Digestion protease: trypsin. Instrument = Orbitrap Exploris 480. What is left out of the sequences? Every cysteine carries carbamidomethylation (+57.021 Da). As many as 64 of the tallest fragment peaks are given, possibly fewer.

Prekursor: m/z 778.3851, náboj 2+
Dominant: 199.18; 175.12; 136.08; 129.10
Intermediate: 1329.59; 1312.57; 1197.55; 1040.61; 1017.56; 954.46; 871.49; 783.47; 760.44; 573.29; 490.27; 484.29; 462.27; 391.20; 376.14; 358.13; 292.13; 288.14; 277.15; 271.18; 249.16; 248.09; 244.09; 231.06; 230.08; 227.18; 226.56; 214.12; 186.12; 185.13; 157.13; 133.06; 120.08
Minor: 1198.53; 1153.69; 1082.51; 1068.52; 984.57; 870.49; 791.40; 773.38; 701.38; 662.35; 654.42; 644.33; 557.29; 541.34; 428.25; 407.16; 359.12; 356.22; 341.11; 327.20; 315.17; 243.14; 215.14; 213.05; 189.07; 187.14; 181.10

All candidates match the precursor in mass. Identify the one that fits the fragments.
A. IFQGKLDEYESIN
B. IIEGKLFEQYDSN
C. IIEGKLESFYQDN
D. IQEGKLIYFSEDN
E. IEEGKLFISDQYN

C, sequence IIEGKLESFYQDN. The number of matched b and y ions is 1 for A, 6 for B, 10 for C, 2 for D and 4 for E.

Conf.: 99%
Fragment annotation:
133.06	y1
248.09	y2
376.14	y3
1329.59	y11
227.18	b2
356.22	b3
541.34	b5
654.42	b6
870.49	b8
1017.56	b9
230.08	y2-H2O
231.06	y2-NH3
358.13	y3-H2O
359.12	y3-NH3
1312.57	y11-NH3
199.18	a2
186.12	internal GK
244.09	internal QD
292.13	internal YQ
315.17	internal EGK
407.16	internal YQD
428.25	internal IEGK
120.08	immonium F
136.08	immonium Y